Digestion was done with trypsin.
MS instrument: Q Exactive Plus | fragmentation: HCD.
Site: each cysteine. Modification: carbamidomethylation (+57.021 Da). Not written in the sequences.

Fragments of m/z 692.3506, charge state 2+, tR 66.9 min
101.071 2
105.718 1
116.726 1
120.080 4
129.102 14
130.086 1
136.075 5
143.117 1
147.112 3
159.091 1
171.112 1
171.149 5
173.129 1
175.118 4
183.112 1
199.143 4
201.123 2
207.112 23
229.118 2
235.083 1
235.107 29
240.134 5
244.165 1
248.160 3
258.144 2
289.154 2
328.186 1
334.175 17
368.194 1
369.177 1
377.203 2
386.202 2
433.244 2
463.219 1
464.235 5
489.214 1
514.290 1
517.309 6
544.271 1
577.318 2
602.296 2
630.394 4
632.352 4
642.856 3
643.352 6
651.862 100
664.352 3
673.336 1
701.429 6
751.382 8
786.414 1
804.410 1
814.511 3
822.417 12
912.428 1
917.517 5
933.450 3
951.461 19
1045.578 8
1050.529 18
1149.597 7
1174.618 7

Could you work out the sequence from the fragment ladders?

Precursor neutral mass is 1382.687 Da (m/z 692.3506, charge state 2+).

Starting from water plus a proton (19.018), the y series reads from the C-terminus:
y1 147.112: +128.094 = K
y2 248.160: +101.048 = T
y3 377.203: +129.043 = E
y4 464.235: +87.032 = S
y5 577.318: +113.083 = L/I
y6 664.352: +87.034 = S
y7 751.382: +87.030 = S
y8 822.417: +71.035 = A
y9 951.461: +129.044 = E
y10 1050.529: +99.068 = V
y11 1149.597: +99.068 = V
Last y ion to whole peptide (MH+): 234.10 = a gap that fits A + Y, or F + S, or H + P (order open)

From the N-terminus, the b series, with one proton (1.007) as its origin:
b2 235.107: +234.100 = a gap that fits A + Y, or F + S, or H + P (order open)
b3 334.175: +99.068 = V
b4 433.244: +99.069 = V

What the steps support is <gap 234.100>VVEASSLSETK; they leave the rest open. L = Leu or Ile.

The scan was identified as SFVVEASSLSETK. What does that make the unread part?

Gap 234.100 -> SF (234.100)
The peptide's calculated mass is 1382.693 Da.

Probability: 99%
Fragment matches:
b2: 235.11
a2: 207.11
y9: 951.46
y10: 1050.53
b3: 334.18
y1-H2O: 129.10
y8: 822.42
y7: 751.38
y11: 1149.60
int VV-CO: 171.15
y4: 464.24
int VV: 199.14
immonium F: 120.08
y2: 248.16
y6: 664.35
y1: 147.11
y9-H2O: 933.45
b4: 433.24
int VE: 229.12
int SL: 201.12
y5: 577.32
y3: 377.20
int VVE: 328.19
y1-NH3: 130.09
int SL-H2O: 183.11
y8-H2O: 804.41
b5-H2O: 544.27
int SL-CO: 173.13